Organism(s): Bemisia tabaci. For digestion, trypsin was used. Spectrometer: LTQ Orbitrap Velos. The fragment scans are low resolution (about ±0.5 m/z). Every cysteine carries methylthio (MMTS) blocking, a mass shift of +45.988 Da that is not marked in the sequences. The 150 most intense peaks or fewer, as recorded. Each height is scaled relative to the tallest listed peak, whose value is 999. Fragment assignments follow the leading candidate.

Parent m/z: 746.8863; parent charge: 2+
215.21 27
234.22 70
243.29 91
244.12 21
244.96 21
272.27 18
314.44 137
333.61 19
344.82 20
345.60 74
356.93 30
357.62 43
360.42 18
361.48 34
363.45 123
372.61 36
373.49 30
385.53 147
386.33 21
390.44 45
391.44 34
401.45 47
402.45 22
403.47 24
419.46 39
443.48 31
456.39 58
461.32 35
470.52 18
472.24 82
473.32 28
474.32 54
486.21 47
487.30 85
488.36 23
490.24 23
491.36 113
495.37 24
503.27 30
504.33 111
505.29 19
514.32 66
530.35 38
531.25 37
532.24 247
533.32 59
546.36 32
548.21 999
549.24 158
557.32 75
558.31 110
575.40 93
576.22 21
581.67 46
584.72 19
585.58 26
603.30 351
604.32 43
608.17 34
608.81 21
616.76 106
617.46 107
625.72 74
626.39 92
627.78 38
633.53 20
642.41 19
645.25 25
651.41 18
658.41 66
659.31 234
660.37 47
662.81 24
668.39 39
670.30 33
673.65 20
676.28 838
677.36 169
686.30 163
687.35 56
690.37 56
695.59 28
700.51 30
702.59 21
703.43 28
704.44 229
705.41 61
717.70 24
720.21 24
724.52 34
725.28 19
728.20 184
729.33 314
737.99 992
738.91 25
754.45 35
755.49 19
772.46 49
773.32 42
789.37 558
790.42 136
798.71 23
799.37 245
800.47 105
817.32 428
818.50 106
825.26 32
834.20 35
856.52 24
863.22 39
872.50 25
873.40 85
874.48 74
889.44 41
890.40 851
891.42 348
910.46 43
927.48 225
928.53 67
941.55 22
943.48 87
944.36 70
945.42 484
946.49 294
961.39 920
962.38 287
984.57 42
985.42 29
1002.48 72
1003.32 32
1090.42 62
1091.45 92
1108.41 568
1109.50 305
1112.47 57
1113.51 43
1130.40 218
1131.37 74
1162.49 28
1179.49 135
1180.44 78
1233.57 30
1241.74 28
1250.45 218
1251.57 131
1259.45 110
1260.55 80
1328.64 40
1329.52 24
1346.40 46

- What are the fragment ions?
  234.22: y2
472.24: y9-H2O 2+
491.36: y4
532.24: b5
533.32: b5 isotope
548.21: y5
549.24: y5 isotope
603.30: b6
604.32: b6 isotope
616.76: y12-H2O 2+
659.31: y6-NH3
660.37: y6-NH3 isotope
676.28: y6
677.36: y6 isotope
686.30: b7-H2O
687.35: b7-H2O isotope
704.44: b7
705.41: b7 isotope
737.99: p-H2O 2+
789.37: y7
790.42: y7 isotope
799.37: b8-H2O
800.47: b8-H2O isotope
817.32: b8
818.50: b8 isotope
873.40: y8-NH3
890.40: y8
891.42: y8 isotope
927.48: b9-H2O
928.53: b9-H2O isotope
943.48: y9-H2O
945.42: b9
946.49: b9 isotope
961.39: y9
962.38: y9 isotope
1002.48: b10
1003.32: b10 isotope
1091.45: y10-NH3
1108.41: y10
1109.50: y10 isotope
1112.47: b11-H2O
1130.40: b11
1131.37: b11 isotope
1162.49: y11-NH3
1179.49: y11
1180.44: y11 isotope
1233.57: y12-NH3
1250.45: y12
1251.57: y12 isotope
1259.45: b12
1260.55: b12 isotope
1328.64: b13-H2O

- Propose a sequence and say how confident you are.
  LEAAFATLQGQESK, near certain

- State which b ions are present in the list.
  b5, b6, b7, b8, b9, b10, b11 and b12.

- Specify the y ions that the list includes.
  y2, y4, y5, y6, y7, y8, y9, y10, y11 and y12.